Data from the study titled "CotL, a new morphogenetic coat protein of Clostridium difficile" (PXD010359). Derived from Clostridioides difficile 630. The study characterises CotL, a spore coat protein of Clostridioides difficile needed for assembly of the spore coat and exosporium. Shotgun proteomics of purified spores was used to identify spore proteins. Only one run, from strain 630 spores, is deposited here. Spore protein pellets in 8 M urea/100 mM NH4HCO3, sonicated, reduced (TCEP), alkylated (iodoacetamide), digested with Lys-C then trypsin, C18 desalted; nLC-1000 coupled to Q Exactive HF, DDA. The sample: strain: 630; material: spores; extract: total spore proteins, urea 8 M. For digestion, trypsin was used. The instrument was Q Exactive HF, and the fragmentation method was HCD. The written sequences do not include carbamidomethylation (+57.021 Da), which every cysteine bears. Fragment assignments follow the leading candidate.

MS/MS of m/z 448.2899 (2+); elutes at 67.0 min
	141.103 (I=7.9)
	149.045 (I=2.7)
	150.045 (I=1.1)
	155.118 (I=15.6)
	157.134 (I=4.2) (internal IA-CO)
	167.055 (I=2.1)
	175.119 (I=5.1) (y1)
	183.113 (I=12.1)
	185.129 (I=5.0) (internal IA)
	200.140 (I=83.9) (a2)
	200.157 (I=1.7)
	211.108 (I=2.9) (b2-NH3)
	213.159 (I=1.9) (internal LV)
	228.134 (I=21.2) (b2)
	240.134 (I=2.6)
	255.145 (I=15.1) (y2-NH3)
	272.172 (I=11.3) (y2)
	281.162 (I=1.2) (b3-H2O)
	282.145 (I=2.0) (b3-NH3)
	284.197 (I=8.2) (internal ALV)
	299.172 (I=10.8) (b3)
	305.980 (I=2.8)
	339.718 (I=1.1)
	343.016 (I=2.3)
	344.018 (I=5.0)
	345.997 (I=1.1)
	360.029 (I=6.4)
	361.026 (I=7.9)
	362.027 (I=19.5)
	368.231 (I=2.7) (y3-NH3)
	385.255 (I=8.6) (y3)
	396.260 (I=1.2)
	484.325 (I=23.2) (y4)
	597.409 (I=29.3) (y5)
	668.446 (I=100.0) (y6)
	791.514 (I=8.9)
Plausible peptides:
1) NIALVIPR: confident
Modified residues: none
Chemical formula: C41H74N12O10
Theoretical neutral mass: 894.5651 Da
Precursor mass error: +0.2 ppm
Intensity explained: 77%
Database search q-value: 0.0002
Species: Clostridioides difficile
Residues whose order the peaks leave open: N1-I2